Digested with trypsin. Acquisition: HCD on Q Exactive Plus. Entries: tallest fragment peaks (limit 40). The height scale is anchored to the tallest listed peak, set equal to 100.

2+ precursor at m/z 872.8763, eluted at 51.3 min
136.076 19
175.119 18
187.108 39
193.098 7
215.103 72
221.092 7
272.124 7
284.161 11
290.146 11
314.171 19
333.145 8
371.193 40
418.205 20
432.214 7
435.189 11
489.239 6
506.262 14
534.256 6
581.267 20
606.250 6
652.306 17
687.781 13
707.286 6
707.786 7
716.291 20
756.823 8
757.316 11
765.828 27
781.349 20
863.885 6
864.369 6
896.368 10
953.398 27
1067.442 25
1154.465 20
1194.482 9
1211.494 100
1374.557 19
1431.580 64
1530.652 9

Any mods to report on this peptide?
No, none.

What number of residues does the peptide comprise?
Residue count: 16.

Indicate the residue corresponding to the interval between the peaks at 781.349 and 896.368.
The peaks are 115.019 apart, matching aspartate (D) with residue mass 115.027.

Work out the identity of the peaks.
ion	m/z
Imm-Y	136.08
y1	175.12
a2	187.11
int GY-28	193.10
b2	215.10
int GY	221.09
y2	290.15
b3	314.17
b4	371.19
y3	418.21
a5	506.26
b5	534.26
y4	581.27
y11^2	606.25
y5	652.31
y12^2	687.78
y13-18^2	707.29
y13-17^2	707.79
y13^2	716.29
y14-18^2	756.82
y14-17^2	757.32
y14^2	765.83
y6	781.35
precursor-17^2	864.37
y7	896.37
y8	953.40
y9	1067.44
y10	1154.47
y11	1211.49
y12	1374.56
y13	1431.58
y14	1530.65

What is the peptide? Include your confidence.
DVVGYGSNGDEAYQDR [99%]

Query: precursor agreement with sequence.
m/z (calc) = 872.8741; error = +2.5 ppm.

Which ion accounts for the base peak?
The annotation at m/z 1211.494 is y11, which stands for the last 11 residues (GSNGDEAYQDR), charge 1+.

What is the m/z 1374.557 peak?
The ion y12 accounts for m/z 1374.557: the last 12 residues (YGSNGDEAYQDR), charge 1+.

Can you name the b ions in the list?
b2, b3, b4 and b5.